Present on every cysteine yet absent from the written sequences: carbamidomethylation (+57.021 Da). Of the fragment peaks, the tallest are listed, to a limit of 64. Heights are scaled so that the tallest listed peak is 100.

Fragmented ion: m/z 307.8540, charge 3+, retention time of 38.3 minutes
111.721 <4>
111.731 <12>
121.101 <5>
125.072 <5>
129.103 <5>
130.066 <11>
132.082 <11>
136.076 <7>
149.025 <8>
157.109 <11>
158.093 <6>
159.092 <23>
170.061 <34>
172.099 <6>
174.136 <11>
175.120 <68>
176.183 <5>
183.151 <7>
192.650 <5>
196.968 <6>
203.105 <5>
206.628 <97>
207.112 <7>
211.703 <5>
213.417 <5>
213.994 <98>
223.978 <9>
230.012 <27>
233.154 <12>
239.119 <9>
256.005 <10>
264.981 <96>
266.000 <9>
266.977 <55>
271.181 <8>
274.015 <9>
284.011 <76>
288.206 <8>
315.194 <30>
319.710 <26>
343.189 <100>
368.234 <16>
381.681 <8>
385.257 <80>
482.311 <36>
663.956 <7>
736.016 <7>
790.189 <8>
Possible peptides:
1) RWPPPLR | very high
Mass error: +6.2 ppm | Bond coverage: 5 of 6 | Organism: Homo sapiens | Residues whose order the peaks leave open: R1-W2
Fragment annotation: y1-H2O = 157.109 | y1-NH3 = 158.093 | immonium W = 159.092 | b2^2 = 172.099 | y1 = 175.120 | y2-NH3 = 271.181 | y2 = 288.206 | a2 = 315.194 | b2 = 343.189 | y3-NH3 = 368.234 | y3 = 385.257 | y4 = 482.311

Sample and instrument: Sampled organism(s): Homo sapiens. Cleaved with trypsin. The technique used to fragment the peptides was HCD.